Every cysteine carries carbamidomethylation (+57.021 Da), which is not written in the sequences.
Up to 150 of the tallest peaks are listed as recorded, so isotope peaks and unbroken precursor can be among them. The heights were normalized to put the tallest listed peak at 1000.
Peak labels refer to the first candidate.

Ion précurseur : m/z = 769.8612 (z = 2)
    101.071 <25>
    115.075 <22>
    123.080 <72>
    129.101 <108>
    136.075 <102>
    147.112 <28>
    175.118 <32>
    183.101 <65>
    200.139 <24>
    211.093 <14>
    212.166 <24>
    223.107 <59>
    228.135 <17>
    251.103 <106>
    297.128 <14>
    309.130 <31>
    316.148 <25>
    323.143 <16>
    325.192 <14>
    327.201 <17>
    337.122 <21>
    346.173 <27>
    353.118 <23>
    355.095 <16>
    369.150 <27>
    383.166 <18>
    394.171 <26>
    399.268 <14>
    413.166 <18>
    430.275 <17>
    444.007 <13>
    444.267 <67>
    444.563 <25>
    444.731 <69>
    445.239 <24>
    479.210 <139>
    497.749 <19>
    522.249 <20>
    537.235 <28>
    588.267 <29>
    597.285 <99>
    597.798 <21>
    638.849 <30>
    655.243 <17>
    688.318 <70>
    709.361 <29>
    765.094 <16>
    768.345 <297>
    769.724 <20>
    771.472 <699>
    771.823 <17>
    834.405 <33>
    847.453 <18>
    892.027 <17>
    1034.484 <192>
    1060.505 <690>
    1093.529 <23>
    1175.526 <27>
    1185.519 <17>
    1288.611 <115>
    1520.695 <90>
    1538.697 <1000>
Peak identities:
y1 147.11
y3 394.17
y7 834.41
y9 1060.51
y10 1175.53
y10^2 588.27
y11 1288.61
y12^2 688.32
b2 251.10
b4 479.21
y1-H2O 129.10
y9-NH3^2 522.25
b3-H2O 346.17
a2 223.11
parent 1538.70
int(SLD) 316.15
int(PTK) 327.20
imm(Y) 136.08
Candidates, best first:
* YSLDPENPTKSCK (confidence 99%)
Modified residues: only the fixed ones
Elemental formula: C65H103N17O24S
Bond coverage: 7 of 12
Precursor neutral mass: 1537.708 Da

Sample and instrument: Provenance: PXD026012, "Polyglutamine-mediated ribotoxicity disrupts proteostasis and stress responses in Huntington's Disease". Species in the dataset: Homo sapiens and Mus musculus. Experimental condition: method: HCD, Orbitrap MS/MS peak list (MaxQuant). The protease used was trypsin. Fragments with a clear isotope pattern were recalculated as singly charged ions.